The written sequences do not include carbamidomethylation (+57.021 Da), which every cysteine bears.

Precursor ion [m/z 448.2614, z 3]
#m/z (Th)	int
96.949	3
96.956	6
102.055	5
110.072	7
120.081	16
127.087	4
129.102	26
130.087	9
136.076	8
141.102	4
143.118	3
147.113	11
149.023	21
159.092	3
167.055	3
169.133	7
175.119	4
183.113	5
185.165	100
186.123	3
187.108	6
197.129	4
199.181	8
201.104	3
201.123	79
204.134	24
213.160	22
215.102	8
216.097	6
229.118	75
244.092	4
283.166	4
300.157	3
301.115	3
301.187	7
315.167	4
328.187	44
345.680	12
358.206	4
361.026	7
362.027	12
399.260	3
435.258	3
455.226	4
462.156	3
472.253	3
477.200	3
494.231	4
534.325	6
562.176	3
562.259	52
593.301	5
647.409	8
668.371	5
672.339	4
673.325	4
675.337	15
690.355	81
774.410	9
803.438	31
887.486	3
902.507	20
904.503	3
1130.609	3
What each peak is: nothing assigned
Hits: unidentified
Measured neutral mass: 1341.762 Da

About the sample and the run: For digestion, trypsin was used. Precursor fragmentation: HCD.